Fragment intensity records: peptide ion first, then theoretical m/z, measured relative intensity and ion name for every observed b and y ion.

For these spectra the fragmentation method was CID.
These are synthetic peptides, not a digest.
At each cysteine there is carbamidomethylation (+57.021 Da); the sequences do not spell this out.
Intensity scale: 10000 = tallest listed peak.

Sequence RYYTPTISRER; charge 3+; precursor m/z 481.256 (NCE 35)
{175.119, 2593} (y1)
{230.635, 173} (y3^2)
{242.121, 21} (b3^2)
{274.151, 276} (y4^2)
{304.162, 912} (y2)
{320.172, 459} (b2)
{330.693, 608} (y5^2)
{341.171, 113} (b5^2)
{381.217, 164} (y6^2)
{391.695, 547} (b6^2)
{429.743, 1857} (y7^2)
{448.237, 180} (b7^2)
{460.263, 968} (y3)
{483.235, 86} (b3)
{491.753, 26} (b8^2)
{547.295, 1453} (y4)
{561.799, 2783} (y9^2)
{569.804, 2074} (b9^2)
{584.283, 4238} (b4)
{634.325, 4604} (b10^2)
{643.330, 10000} (y10^2)
{660.379, 575} (y5)
{681.336, 52} (b5)
{761.426, 221} (y6)
{782.383, 1670} (b6)
{858.479, 289} (y7)
{895.467, 245} (b7)
{959.527, 77} (y8)
{982.499, 109} (b8)
{1122.590, 35} (y9)
{1267.643, 7} (b10)
{1285.654, 11} (y10)

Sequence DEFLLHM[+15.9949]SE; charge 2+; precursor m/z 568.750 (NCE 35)
{235.092, 1373} (y2)
{245.077, 5942} (b2)
{260.097, 54} (y4^2)
{373.181, 218} (y6^2)
{378.190, 93} (b6^2)
{382.128, 1177} (y3)
{392.145, 7319} (b3)
{446.715, 4768} (y7^2)
{451.707, 551} (b7^2)
{495.223, 3848} (b8^2)
{505.229, 5977} (b4)
{511.237, 2683} (y8^2)
{519.187, 10000} (y4)
{618.313, 4138} (b5)
{632.271, 9790} (y5)
{745.355, 8022} (y6)
{755.372, 1808} (b6)
{892.423, 9033} (y7)
{902.408, 1868} (b7)
{989.440, 5708} (b8)
{1021.466, 22} (y8)

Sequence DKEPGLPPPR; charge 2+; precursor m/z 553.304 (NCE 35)
{175.119, 41} (y1)
{244.129, 983} (b2)
{264.127, 7} (b5^2)
{272.172, 79} (y2)
{290.184, 10} (y5^2)
{318.695, 6} (y6^2)
{367.221, 288} (y7^2)
{369.195, 298} (b7^2)
{369.224, 298} (y3)
{373.172, 3833} (b3)
{417.721, 11} (b8^2)
{431.743, 103} (y8^2)
{466.248, 5273} (b9^2)
{466.277, 5273} (y4)
{470.225, 80} (b4)
{495.790, 2334} (y9^2)
{527.246, 93} (b5)
{579.361, 197} (y5)
{636.383, 293} (y6)
{640.330, 2146} (b6)
{733.436, 10000} (y7)
{737.383, 127} (b7)
{834.436, 37} (b8)
{862.478, 1499} (y8)
{931.488, 31} (b9)
{990.573, 2} (y9)

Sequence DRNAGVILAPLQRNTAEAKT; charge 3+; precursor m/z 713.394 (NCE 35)
{229.111, 46} (b4^2)
{248.160, 160} (y2)
{260.142, 24} (y5^2)
{272.135, 74} (b2)
{310.666, 29} (y6^2)
{319.198, 385} (y3)
{363.698, 160} (b7^2)
{386.178, 59} (b3)
{420.240, 385} (b8^2)
{448.240, 109} (y4)
{455.759, 373} (b9^2)
{457.215, 44} (b4)
{504.285, 71} (b10^2)
{514.237, 86} (b5)
{519.277, 79} (y5)
{566.309, 164} (y10^2)
{613.305, 752} (b6)
{614.836, 723} (y11^2)
{620.325, 118} (y6)
{650.354, 191} (y12^2)
{702.907, 164} (b13^2)
{726.389, 1267} (b7)
{734.368, 126} (y7)
{759.929, 197} (b14^2)
{763.438, 153} (y14^2)
{810.452, 342} (b15^2)
{812.973, 180} (y15^2)
{839.473, 726} (b8)
{841.483, 153} (y16^2)
{845.971, 1615} (b16^2)
{877.002, 55} (y17^2)
{890.469, 211} (y8)
{910.492, 10000} (b17^2)
{910.510, 10000} (b9)
{934.023, 278} (y18^2)
{946.011, 9214} (b18^2)
{1007.563, 18} (b10)
{1010.058, 942} (b19^2)
{1018.528, 101} (y9)
{1120.647, 69} (b11)
{1131.612, 48} (y10)
{1228.664, 570} (y11)
{1248.706, 12} (b12)
{1299.702, 55} (y12)
{1412.786, 11} (y13)

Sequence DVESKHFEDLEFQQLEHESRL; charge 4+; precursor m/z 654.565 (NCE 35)
{188.121, 68} (y3^2)
{215.103, 557} (b2)
{232.782, 208} (b6^3)
{257.465, 98} (y6^3)
{280.140, 88} (b5^2)
{281.805, 43} (b7^3)
{288.203, 59} (y2)
{295.159, 99} (y7^3)
{321.172, 447} (y5^2)
{337.845, 60} (y8^3)
{344.145, 233} (b3)
{348.669, 54} (b6^2)
{363.161, 83} (b9^3)
{375.235, 542} (y3)
{380.532, 106} (y9^3)
{400.856, 144} (b10^3)
{422.203, 288} (b7^2)
{429.554, 135} (y10^3)
{431.177, 243} (b4)
{442.235, 402} (y7^2)
{472.569, 151} (y11^3)
{486.725, 714} (b8^2)
{492.893, 76} (b12^3)
{504.278, 1122} (y4)
{506.265, 402} (y8^2)
{510.263, 190} (y12^3)
{544.238, 1368} (b9^2)
{548.606, 462} (y13^3)
{559.272, 185} (b5)
{570.294, 356} (y9^2)
{578.265, 849} (b14^3)
{591.620, 1016} (y14^3)
{615.960, 875} (b15^3)
{640.643, 2080} (y15^3)
{641.337, 1381} (y5)
{643.828, 1725} (y10^2)
{665.302, 791} (b11^2)
{686.329, 1853} (y16^3)
{696.331, 299} (b6)
{704.660, 208} (b17^3)
{708.349, 2683} (y11^2)
{729.027, 450} (y17^3)
{738.836, 753} (b12^2)
{747.675, 718} (b18^3)
{758.038, 3848} (y18^3)
{764.891, 1324} (y12^2)
{770.379, 1200} (y6)
{801.052, 10000} (y19^3)
{802.865, 1009} (b13^2)
{822.405, 3093} (y13^2)
{834.075, 333} (y20^3)
{843.400, 375} (b7)
{866.894, 1934} (b14^2)
{883.463, 698} (y7)
{886.926, 1710} (y14^2)
{923.436, 274} (b15^2)
{960.460, 815} (y15^2)
{972.442, 173} (b8)
{1011.522, 206} (y8)
{1028.990, 1365} (y16^2)
{1056.487, 39} (b17^2)
{1087.469, 119} (b9)
{1093.037, 7} (y17^2)
{1121.008, 9} (b18^2)
{1139.580, 110} (y9)
{1200.553, 69} (b10)
{1242.575, 18} (b20^2)
{1286.649, 70} (y10)
{1329.596, 36} (b11)
{1415.691, 7} (y11)
{1604.723, 14} (b13)
{1772.845, 6} (y14)

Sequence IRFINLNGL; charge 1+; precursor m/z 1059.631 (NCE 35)
{303.166, 13} (y3)
{416.250, 32} (y4)
{417.261, 293} (b3)
{530.293, 558} (y5)
{530.345, 558} (b4)
{643.377, 79} (y6)
{644.388, 870} (b5)
{757.472, 465} (b6)
{790.446, 115} (y7)
{871.515, 1243} (b7)
{928.536, 1675} (b8)
{946.547, 10000} (y8)

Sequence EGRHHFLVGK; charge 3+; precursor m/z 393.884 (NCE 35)
{147.113, 608} (y1)
{152.105, 16} (y3^2)
{172.090, 13} (b3^2)
{187.071, 256} (b2)
{204.134, 682} (y2)
{240.619, 143} (b4^2)
{282.181, 616} (y5^2)
{303.203, 969} (y3)
{309.149, 2467} (b5^2)
{343.172, 342} (b3)
{350.711, 10000} (y6^2)
{382.683, 3918} (b6^2)
{416.287, 3259} (y4)
{419.240, 403} (y7^2)
{439.225, 906} (b7^2)
{480.231, 2556} (b4)
{488.759, 1670} (b8^2)
{497.291, 334} (y8^2)
{517.270, 4304} (b9^2)
{563.355, 3169} (y5)
{617.290, 440} (b5)
{700.414, 215} (y6)
{764.359, 51} (b6)
{837.473, 9} (y7)
{877.443, 18} (b7)